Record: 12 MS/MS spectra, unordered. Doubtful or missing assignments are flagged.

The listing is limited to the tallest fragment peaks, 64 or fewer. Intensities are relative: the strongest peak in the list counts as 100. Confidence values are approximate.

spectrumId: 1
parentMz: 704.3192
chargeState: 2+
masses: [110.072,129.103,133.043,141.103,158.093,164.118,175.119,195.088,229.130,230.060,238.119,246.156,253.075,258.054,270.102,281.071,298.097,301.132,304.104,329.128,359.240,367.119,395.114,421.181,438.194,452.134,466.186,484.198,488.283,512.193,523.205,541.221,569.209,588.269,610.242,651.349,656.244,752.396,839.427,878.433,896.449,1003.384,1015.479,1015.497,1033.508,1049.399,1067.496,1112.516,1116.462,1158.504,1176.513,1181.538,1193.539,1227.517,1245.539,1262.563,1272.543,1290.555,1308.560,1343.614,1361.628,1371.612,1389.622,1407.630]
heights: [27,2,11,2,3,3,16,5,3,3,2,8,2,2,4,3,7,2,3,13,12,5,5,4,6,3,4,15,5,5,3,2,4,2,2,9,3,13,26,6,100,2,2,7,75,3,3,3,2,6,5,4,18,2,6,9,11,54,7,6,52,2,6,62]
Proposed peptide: unassigned

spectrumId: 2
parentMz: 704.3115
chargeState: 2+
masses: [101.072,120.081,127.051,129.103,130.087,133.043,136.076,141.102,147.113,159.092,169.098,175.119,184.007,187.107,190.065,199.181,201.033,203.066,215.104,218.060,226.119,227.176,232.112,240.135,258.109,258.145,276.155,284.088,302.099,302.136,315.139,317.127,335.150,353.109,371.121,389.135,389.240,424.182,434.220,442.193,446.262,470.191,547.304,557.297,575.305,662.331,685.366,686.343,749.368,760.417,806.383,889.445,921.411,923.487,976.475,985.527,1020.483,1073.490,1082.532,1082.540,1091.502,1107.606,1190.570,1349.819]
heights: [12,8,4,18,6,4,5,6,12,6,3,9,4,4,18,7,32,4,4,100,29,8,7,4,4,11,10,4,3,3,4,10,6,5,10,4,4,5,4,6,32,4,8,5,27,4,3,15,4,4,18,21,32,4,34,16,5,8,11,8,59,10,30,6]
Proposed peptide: none found

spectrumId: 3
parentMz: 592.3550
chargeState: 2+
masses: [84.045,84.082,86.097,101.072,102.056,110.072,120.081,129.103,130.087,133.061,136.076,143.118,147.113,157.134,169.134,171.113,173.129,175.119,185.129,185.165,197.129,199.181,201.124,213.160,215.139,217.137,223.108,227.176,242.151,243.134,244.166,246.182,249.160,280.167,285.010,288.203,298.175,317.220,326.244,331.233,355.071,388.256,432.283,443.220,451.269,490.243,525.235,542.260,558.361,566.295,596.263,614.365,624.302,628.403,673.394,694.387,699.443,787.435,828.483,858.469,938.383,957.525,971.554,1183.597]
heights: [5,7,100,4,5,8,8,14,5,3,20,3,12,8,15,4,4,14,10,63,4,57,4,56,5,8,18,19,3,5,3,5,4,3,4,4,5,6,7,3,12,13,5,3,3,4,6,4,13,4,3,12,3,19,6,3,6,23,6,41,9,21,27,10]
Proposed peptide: no peptide assigned

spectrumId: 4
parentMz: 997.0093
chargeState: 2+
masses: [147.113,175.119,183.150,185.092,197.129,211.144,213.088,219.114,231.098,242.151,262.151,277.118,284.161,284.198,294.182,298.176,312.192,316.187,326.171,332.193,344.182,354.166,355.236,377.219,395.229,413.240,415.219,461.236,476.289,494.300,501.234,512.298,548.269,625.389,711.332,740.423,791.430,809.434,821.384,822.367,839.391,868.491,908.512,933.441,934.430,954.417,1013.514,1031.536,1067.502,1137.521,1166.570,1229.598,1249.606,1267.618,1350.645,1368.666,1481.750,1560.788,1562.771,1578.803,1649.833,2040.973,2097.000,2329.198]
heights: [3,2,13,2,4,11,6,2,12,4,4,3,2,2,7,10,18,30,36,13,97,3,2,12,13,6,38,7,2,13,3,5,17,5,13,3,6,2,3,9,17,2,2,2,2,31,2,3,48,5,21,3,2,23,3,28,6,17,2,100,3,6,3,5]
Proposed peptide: no reliable match

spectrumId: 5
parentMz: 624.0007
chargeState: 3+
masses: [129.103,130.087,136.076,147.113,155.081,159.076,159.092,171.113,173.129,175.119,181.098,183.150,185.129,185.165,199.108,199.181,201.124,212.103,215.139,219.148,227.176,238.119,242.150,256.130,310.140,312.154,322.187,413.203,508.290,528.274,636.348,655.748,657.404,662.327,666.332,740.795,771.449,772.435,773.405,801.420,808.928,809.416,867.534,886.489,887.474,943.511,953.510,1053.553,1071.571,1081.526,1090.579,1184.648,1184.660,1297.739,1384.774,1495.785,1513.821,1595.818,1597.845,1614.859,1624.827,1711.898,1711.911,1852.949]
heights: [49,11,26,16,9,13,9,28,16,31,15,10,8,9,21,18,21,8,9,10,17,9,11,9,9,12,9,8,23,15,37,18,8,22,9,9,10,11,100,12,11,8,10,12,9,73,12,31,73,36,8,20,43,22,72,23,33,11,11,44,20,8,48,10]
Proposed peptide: no reliable match

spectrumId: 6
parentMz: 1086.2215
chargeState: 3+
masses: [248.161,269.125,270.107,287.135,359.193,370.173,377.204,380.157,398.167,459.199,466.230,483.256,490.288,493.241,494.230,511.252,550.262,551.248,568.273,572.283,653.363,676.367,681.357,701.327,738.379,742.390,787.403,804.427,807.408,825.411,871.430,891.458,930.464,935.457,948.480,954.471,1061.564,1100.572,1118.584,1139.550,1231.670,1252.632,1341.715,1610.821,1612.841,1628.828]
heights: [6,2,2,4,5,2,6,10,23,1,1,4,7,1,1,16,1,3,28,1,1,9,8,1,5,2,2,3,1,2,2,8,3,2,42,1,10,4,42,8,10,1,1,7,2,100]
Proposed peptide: unidentified

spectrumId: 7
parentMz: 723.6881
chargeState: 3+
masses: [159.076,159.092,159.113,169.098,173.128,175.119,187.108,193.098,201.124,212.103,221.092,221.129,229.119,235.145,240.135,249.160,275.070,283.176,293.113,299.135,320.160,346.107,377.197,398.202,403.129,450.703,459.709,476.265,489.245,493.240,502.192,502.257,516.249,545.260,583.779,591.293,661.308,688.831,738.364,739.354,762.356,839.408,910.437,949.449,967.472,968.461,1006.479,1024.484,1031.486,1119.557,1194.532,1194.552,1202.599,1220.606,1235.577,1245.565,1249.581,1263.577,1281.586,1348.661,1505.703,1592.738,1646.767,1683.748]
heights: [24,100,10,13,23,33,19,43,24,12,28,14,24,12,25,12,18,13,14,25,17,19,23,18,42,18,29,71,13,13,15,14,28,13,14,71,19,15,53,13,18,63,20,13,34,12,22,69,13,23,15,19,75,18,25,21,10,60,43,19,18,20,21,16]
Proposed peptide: no confident match

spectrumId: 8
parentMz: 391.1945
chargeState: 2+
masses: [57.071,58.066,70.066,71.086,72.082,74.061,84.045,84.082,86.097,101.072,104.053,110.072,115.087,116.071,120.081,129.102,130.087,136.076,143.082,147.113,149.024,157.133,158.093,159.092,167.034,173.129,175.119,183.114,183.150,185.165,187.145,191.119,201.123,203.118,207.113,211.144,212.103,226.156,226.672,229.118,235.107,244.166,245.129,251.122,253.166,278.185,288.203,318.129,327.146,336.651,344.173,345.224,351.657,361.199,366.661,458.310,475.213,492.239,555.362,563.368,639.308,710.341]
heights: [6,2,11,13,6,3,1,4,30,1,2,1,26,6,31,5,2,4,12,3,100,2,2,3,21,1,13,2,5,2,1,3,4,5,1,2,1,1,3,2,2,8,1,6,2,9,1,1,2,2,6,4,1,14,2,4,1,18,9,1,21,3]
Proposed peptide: no peptide assigned

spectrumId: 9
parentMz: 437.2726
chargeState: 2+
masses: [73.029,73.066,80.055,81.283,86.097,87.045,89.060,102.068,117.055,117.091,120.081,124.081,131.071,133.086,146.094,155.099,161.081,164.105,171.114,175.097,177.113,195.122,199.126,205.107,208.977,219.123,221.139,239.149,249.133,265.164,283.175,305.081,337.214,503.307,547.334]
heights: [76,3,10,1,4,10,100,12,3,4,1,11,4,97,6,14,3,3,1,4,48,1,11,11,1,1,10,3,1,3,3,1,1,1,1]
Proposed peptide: none found

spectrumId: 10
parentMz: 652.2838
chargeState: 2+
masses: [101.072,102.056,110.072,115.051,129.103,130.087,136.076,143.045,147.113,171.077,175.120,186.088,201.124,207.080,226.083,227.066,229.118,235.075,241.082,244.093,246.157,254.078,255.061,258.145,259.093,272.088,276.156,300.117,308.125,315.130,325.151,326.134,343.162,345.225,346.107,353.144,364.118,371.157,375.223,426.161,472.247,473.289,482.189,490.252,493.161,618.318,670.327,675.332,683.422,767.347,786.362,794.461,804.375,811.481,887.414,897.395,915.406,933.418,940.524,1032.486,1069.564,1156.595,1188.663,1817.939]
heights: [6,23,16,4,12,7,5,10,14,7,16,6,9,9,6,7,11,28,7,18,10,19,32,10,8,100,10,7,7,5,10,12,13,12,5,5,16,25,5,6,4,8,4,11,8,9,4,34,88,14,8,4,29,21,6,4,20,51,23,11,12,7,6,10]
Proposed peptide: not identified

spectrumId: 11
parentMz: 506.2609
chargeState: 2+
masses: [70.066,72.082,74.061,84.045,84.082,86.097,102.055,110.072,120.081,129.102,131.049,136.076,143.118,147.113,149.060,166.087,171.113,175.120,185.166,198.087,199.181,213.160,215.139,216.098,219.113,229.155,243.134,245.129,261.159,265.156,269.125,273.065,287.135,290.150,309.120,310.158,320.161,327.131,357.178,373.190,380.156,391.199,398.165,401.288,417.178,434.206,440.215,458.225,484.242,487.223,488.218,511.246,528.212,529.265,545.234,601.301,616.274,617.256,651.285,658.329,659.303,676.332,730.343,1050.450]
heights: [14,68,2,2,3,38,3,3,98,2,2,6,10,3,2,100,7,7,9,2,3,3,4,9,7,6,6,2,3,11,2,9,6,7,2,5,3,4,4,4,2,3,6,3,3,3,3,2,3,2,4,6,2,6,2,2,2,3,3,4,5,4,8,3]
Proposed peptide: unidentified

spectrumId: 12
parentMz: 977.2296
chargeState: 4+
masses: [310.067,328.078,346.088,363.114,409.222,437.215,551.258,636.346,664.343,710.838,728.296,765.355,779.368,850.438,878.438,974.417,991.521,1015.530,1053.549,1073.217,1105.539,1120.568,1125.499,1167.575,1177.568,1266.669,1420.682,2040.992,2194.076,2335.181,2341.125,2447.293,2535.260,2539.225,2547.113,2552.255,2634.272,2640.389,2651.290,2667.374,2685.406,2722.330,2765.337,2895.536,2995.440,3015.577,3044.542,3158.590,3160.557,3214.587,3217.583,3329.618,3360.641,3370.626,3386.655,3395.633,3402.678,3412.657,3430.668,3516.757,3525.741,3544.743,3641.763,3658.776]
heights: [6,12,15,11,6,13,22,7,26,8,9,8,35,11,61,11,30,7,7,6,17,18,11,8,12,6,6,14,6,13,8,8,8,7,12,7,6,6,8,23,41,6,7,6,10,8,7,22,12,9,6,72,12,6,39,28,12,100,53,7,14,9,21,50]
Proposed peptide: no peptide assigned

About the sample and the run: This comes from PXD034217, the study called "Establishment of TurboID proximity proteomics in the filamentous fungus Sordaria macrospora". The sample was prepared from Sordaria macrospora. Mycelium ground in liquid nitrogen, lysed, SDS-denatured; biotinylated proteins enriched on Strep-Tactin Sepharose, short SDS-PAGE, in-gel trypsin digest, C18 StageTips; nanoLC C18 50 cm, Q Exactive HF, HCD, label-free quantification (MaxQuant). Protein digestion was performed with trypsin. Measurements were performed with Q Exactive HF as the instrument. Charge deconvolution was applied to those fragments whose charge was readable.